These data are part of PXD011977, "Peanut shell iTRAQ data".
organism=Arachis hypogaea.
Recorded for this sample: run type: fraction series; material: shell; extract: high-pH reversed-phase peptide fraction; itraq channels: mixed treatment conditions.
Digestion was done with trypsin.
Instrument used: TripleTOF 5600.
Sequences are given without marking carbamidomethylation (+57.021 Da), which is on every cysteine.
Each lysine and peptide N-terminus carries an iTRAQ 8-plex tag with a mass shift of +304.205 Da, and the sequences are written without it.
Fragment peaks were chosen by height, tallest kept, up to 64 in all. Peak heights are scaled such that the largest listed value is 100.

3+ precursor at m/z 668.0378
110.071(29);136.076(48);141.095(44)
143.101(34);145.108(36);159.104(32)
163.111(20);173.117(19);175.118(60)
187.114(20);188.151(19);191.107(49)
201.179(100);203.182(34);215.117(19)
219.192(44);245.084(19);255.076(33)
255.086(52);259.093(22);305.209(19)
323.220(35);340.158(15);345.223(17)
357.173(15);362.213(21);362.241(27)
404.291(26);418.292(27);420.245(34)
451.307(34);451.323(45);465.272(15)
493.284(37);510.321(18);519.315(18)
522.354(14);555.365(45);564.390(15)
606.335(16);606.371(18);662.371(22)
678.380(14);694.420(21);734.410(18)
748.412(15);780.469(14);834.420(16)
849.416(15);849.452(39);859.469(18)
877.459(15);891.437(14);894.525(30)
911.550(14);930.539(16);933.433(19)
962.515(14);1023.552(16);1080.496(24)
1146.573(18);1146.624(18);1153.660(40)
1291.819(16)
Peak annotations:
| m/z | ion |
|---|---|
| 173.117 | y3^2 |
| 175.118 | y1 |
| 215.117 | y2-17 |
| 345.223 | y3 |
| 362.241 | b1 |
| 465.272 | a2 |
| 493.284 | b2 |
| 555.365 | y5 |
| 606.371 | b3 |
| 662.371 | prec-17^3 |
| 734.410 | b4 |
| 849.452 | b5 |
| 894.525 | y8-17 |
| 911.550 | y8 |
| 962.515 | b6 |
| 1023.552 | y9-17 |
| 1153.660 | y10 |
Call: GMIQDIEAERPLIGR (confidence 99%)
Modifications: only the fixed ones | Theoretical neutral mass: 2001.0984 Da | Share of listed intensity explained: 27% | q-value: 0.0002 | Observed mass: 2001.092 Da | Order not shown by the fragments: A8-R10, P11-L12, I13-G14